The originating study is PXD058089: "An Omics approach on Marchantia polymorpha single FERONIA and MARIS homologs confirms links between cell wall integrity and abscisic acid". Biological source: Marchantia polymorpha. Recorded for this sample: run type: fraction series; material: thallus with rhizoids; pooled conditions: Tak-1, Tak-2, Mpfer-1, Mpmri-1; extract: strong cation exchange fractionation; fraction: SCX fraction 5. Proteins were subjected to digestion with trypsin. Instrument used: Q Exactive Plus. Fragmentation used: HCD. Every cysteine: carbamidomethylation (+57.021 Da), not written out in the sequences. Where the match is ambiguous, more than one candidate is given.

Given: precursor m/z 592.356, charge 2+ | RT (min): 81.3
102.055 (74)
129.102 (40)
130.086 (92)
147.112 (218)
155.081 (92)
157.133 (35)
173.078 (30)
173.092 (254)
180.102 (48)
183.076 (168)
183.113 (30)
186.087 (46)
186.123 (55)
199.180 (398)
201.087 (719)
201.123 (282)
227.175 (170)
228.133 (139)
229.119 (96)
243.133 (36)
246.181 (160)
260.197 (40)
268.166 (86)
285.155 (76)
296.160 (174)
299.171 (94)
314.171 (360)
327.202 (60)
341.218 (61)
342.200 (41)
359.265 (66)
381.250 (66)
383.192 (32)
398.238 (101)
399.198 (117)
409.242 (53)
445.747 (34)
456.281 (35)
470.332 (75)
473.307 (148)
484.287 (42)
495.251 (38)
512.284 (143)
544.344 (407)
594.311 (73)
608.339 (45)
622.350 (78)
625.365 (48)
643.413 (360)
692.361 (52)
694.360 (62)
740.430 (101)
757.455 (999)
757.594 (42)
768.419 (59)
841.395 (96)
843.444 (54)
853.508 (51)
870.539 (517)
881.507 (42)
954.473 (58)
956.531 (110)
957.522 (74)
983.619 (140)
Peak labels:
757.455 y7
201.087 b2
870.539 y8
544.344 y5
199.180 int LL-CO
314.171 b3
643.413 y6
173.092 a2
147.112 y1
296.160 b3-H2O
227.175 int LL
183.076 b2-H2O
246.181 y2
473.307 y4
983.619 y9
228.133 int LN
399.198 int NVAN
398.238 int LNVA
740.430 y7-NH3
299.171 int ANI
130.086 y1-NH3
622.350 b6-H2O
285.155 int NVA
102.055 a1
359.265 y3
341.218 int LLN
327.202 int LNV
409.242 b4-H2O
853.508 y8-NH3
186.087 int AN
129.102 y1-H2O
456.281 y4-NH3
Sequence: EALLNVANIVK
Certainty: 99%
PTMs: none; Monoisotopic mass: 1182.6972 Da; Share of listed intensity explained: 75%; Taxon: Marchantia polymorpha